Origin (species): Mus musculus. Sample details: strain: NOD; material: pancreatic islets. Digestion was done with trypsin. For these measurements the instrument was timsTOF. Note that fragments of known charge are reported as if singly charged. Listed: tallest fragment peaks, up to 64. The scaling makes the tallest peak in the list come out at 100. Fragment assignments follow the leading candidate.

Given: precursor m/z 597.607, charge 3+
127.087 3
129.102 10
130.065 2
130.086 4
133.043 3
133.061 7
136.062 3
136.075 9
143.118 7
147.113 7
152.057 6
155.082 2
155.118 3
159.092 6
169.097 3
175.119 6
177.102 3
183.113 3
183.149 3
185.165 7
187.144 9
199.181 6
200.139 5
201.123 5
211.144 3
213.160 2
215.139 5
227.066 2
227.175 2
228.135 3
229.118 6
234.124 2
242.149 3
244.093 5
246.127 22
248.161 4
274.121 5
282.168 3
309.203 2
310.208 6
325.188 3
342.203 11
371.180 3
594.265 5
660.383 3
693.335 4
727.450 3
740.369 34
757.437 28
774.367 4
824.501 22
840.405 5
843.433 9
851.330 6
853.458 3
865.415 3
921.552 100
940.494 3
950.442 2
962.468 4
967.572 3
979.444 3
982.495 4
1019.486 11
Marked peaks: 129.102: y1-H2O; 130.086: y1-NH3; 147.113: y1; 159.092: W immonium; 227.066: b2-NH3; 244.093: b2; 248.161: y2; 774.367: y14^2+; 843.433: y8; 851.330: b7; 940.494: y9
Peptide: DQNDWIGPPNNNGVTK with a sodium ion in place of a proton (+21.982 Da); the site is not settled
Certainty: 40%
Measured neutral mass: 1789.799 Da